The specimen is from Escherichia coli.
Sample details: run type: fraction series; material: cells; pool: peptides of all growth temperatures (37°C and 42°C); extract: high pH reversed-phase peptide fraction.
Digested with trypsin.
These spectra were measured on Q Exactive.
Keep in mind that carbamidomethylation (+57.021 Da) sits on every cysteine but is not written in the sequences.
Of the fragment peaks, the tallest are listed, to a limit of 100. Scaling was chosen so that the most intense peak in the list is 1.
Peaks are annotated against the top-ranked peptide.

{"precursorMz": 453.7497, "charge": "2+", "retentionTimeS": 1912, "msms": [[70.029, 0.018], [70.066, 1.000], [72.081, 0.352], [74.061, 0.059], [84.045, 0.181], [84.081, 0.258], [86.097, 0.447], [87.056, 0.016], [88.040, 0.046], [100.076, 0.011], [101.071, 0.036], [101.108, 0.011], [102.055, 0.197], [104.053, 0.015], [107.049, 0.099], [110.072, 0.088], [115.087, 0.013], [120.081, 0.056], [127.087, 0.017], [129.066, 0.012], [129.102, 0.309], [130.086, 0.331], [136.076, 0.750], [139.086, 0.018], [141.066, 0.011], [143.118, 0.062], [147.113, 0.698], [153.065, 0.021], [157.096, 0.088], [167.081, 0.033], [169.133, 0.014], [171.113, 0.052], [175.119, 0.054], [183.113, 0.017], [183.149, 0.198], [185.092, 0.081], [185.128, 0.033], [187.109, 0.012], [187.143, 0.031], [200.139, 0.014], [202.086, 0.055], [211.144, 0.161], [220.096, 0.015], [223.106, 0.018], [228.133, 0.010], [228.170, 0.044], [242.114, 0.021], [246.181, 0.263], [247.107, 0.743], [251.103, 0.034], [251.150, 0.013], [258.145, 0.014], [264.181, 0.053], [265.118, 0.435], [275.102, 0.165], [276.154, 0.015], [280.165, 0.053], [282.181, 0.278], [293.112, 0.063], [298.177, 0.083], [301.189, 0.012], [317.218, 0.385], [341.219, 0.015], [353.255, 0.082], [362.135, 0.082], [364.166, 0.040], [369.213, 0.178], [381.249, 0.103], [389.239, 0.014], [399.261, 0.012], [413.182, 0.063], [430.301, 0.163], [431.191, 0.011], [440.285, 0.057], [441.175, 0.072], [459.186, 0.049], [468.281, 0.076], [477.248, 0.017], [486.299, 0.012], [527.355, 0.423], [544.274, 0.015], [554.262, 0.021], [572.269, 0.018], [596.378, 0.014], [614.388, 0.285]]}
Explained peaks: 147.113 = y1 | 246.181 = y2 | 317.218 = y3 | 430.301 = y4 | 527.355 = y5 | 264.181 = y5^2 | 614.388 = y6 | 293.112 = b2 | 129.102 = y1-H2O | 130.086 = y1-NH3 | 228.170 = y2-H2O | 596.378 = y6-H2O | 275.102 = b2-H2O | 362.135 = b3-H2O | 459.186 = b4-H2O | 572.269 = b5-H2O | 102.055 = a1 | 265.118 = a2 | 143.118 = int(AV-CO) | 157.096 = int(SP-CO) | 167.081 = int(SP-H2O) | 171.113 = int(AV) | 183.149 = int(PL-CO) | 185.092 = int(SP) | 185.128 = int(LA) | 211.144 = int(PL) | 223.106 = int(YS-CO) | 251.103 = int(YS) | 280.165 = int(SPL-H2O) | 282.181 = int(PLA) | 298.177 = int(SPL) | 369.213 = int(SPLA) | 381.249 = int(PLAV) | 70.066 = imm P | 72.081 = imm V | 84.045 = imm E-H2O | 84.081 = imm K-NH3 | 86.097 = imm L/I | 101.108 = imm K | 136.076 = imm Y
Candidate: EYSPLAVK (confidence 99%)
Elemental formula: C42H67N9O13 | Theoretical neutral mass: 905.4858 Da | Cleavages seen: 6 of 7 | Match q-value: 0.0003 | Protein's organism: Escherichia coli | Observed mass: 905.485 Da | Order taken from the database: E1-Y2